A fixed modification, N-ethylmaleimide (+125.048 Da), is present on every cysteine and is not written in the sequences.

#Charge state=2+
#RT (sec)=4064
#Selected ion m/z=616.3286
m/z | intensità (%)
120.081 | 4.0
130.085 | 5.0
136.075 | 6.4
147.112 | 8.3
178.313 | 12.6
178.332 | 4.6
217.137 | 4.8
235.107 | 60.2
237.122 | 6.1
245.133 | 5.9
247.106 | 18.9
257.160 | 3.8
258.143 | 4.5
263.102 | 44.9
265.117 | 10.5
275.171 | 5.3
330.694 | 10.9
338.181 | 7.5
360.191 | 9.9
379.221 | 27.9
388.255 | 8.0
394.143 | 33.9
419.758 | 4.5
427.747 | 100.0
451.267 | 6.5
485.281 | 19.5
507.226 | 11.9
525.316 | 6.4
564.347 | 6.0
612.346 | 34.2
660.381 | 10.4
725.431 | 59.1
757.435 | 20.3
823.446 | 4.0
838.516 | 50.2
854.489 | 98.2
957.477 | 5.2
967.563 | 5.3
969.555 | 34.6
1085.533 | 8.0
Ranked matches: {"DFMLLSHLQK": "99%"}
Modified residues: none
Chemical formula: C56H90N14O15S
Mass error: -0.4 ppm
Bonds covered: 8 of 9
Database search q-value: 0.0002
Ions assigned: 235.107 (a2) | 725.431 (y6) | 838.516 (y7) | 263.102 (b2) | 969.555 (y8) | 612.346 (y5) | 394.143 (b3) | 485.281 (y8²⁺) | 507.226 (b4) | 147.112 (y1) | 1085.533 (b9) | 388.255 (y3) | 338.181 (internal LSH) | 451.267 (internal LLSH) | 525.316 (y4) | 245.133 (internal ML) | 275.171 (y2) | 957.477 (b8) | 130.085 (y1-NH3) | 217.137 (internal ML-CO) | 419.758 (y7²⁺) | 258.143 (y2-NH3) | 120.081 (immonium F) | 257.160 (y2-H2O)

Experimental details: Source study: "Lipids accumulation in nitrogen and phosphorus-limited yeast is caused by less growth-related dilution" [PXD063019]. Organisms in this study: Yarrowia lipolytica and Rhodotorula toruloides. Digest: trypsin. Fragmentation technique: HCD.